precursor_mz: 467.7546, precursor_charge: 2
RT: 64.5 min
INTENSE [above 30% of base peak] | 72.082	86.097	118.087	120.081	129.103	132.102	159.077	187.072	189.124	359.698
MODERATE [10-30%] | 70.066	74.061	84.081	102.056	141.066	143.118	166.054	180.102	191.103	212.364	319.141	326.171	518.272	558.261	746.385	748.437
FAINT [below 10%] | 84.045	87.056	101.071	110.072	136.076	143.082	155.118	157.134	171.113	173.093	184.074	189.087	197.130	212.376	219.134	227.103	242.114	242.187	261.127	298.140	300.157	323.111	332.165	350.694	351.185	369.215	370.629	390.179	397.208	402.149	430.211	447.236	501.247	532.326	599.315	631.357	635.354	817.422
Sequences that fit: {"GELKNGFAV": "95%"}
Modifications: none | Molecular formula: C42H67N11O13 | Calculated mass: 933.4920 Da | Error: +2.8 ppm | Intensity explained: 56% | Bond coverage: 5 of 8 | Residues the ladder does not order: G1-E2, K4-G6
Interpreted peaks:
immonium V	72.082
immonium E-H2O	84.045
immonium K-NH3	84.081
immonium L/I	86.097
immonium N	87.056
immonium E	102.056
y1	118.087
immonium F	120.081
a2	159.077
y2-H2O	171.113
b2	187.072
y2	189.124
internal-LK	242.187
b3	300.157
internal-NGF	319.141
internal-NGFA	390.179
internal-KNGF	447.236
b6	599.315
y6	635.354
b7	746.385
y7	748.437
b8	817.422

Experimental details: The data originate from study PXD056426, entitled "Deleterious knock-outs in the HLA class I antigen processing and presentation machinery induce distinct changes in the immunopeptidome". The sample analysed here came from Homo sapiens. Sample details: strain: HAP1; material: cultured cells; extract: HLA class I immunopeptides (W6/32 immunoprecipitation). Data were acquired on peptides that had not been treated with a protease. Acquisition: HCD on Q Exactive HF.